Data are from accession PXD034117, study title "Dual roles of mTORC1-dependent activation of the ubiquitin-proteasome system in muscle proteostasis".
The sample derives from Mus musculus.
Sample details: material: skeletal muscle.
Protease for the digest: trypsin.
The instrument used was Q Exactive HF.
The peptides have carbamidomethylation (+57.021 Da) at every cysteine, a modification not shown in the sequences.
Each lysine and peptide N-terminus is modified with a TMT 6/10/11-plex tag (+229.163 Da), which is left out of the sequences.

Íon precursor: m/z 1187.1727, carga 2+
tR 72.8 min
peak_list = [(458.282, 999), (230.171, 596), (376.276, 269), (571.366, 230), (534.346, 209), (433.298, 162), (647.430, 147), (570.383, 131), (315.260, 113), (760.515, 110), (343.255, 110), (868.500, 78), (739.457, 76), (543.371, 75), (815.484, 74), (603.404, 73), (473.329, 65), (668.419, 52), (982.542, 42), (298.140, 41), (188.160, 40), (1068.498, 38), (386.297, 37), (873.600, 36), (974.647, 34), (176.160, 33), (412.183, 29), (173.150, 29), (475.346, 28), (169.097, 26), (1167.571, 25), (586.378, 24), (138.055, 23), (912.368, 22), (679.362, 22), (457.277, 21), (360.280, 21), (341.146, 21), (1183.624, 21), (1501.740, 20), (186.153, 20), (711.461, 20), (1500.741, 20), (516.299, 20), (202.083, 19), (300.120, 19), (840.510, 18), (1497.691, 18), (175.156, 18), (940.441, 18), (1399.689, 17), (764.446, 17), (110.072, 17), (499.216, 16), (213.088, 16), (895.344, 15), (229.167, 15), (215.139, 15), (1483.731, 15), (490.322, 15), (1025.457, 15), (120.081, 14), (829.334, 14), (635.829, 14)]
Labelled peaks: 376.28 [y1]; 433.30 [y2]; 534.35 [y3]; 647.43 [y4]; 760.52 [y5]; 873.60 [y6]; 974.65 [y7]; 343.26 [b1]; 458.28 [b2]; 571.37 [b3]; 668.42 [b4]; 739.46 [b5]; 868.50 [b6]; 982.54 [b7]; 1183.62 [b9]; 1399.69 [b11]; 1500.74 [b12]; 315.26 [a1]; 543.37 [a3]; 711.46 [a5]; 840.51 [a6]; 169.10 [int. PA]; 202.08 [int. NS]; 215.14 [int. TI]; 298.14 [int. PAE]; 412.18 [int. PAEN]; 499.22 [int. PAENS]; 230.17 [tag ion]; 1501.74 [b12 isotope]
Assignment: IDLPAENSNSETIIITGK
Probability correct: 99%
PTMs: only the fixed ones; Theoretical neutral mass: 2372.3205 Da; Precursor mass error: +4.4 ppm; Intensity explained: 78%; Cleavages seen: 15 of 17; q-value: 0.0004; Protein: Vigilin (Hdlbp, Q8VDJ3); Location: 615-632